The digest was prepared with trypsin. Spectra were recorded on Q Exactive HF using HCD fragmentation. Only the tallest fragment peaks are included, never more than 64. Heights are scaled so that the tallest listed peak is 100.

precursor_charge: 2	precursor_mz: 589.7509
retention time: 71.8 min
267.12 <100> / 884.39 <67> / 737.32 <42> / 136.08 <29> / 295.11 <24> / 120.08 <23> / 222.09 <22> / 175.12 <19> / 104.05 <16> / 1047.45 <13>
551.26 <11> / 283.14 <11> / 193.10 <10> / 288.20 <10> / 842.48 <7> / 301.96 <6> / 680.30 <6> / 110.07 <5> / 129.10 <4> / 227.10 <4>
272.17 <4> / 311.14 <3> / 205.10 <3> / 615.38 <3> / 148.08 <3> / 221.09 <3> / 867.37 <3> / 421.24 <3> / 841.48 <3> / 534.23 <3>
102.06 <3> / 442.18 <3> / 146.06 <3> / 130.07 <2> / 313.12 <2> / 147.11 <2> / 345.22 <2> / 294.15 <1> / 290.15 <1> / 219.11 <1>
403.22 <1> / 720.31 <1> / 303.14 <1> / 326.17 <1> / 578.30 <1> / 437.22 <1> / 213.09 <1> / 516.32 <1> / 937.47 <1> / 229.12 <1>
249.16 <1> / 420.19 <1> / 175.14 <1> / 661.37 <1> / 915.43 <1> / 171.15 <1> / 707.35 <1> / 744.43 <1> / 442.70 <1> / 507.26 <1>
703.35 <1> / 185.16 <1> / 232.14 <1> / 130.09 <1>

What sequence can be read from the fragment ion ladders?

The precursor is at m/z 589.7509, its charge is 2+, and its neutral mass is 1177.487 Da.

From a start of water plus a proton (19.018), the y ions read from the C-terminal end:
y1 175.12: +156.10 = R
y2 290.15: +115.03 = D
y3 437.22: +147.07 = F
y4 551.26: +114.04 = N
y5 680.30: +129.04 = E
y6 737.32: +57.02 = G
y7 884.39: +147.07 = F
y8 1047.45: +163.06 = Y
Subtract the last y ion from the whole peptide (MH+): 131.04 = M

The b series is read from the N-terminus and starts from a proton (1.007):
b2 295.11: +294.10 = a gap that could be F + M(+15.99), or M + Y
b3 442.18: +147.07 = F

Match = MYFGENFDR, mass (calc.) = 1177.486 Da.

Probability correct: 0.99
Ion assignments:
- 175.12: y(1)
- 290.15: y(2)
- 437.22: y(3)
- 551.26: y(4)
- 680.30: y(5)
- 737.32: y(6)
- 884.39: y(7)
- 442.70: y(7)^2
- 1047.45: y(8)
- 295.11: b(2)
- 442.18: b(3)
- 420.19: y(3)-NH3
- 534.23: y(4)-NH3
- 867.37: y(7)-NH3
- 267.12: a(2)
- 205.10: int. FG
- 283.14: int. YF-CO
- 311.14: int. YF
- 102.06: immonium E
- 104.05: immonium M
- 120.08: immonium F
- 136.08: immonium Y
Likely co-fragmented peptide: GYDPEVIDIR [z=2] - b(2) 221.09, y(2) 288.20, y(4) 516.32, y(5) 615.38, y(6) 744.43, y(7) 841.48